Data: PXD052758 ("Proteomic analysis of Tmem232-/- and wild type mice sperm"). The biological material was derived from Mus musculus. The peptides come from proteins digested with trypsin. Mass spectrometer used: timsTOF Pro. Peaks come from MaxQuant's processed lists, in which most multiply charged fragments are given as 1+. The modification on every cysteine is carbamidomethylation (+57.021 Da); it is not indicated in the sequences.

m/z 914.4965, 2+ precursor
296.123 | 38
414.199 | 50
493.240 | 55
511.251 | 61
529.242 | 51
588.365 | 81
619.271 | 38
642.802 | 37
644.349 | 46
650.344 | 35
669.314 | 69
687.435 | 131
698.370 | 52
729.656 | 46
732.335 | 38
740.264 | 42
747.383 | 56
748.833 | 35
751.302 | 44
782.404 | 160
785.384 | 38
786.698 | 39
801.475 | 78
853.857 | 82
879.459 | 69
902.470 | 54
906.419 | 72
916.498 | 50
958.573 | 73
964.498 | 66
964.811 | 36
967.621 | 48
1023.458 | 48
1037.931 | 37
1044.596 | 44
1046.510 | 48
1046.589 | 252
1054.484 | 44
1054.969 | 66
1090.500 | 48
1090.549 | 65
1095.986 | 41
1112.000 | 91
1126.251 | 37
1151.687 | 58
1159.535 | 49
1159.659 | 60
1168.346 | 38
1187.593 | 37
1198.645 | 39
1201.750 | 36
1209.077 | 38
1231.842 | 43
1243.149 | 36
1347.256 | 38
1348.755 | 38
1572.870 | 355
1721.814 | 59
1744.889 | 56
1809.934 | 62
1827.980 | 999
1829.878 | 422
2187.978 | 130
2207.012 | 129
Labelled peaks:
y9: 1046.589
y10: 1159.659
y14: 1572.870
b7: 669.314
b8: 782.404
b9: 879.459
b11: 1090.549
prec: 1827.980
Best match: APSPQTSLPNPITYLTK (prob. 40%)